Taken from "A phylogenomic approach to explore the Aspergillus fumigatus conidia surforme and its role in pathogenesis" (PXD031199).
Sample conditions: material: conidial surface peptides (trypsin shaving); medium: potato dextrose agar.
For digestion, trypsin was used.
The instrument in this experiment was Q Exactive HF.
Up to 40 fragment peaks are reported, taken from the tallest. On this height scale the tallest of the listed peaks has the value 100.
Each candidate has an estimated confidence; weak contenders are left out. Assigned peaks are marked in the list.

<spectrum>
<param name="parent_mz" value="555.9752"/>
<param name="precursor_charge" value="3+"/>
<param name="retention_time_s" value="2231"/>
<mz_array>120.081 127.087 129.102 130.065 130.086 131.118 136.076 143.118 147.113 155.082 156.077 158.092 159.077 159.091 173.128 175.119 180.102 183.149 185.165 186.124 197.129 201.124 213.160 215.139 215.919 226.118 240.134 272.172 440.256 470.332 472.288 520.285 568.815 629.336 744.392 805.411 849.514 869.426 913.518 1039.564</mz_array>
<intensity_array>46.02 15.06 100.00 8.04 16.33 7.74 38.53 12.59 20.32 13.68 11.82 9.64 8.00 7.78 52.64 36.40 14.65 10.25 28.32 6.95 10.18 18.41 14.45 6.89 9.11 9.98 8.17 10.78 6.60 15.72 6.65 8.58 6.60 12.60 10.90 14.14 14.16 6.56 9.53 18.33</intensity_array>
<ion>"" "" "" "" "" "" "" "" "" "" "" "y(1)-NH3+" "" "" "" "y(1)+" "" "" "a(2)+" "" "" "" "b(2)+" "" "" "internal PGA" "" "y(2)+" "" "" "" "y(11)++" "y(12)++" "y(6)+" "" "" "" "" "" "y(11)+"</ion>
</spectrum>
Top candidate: IVLM(ox)GPPGAGKGTQAPR
Conf.: 0.90
Not ruled out: none found
Chemical formula: C72H124N22O21S | Precursor error: +0.3 ppm | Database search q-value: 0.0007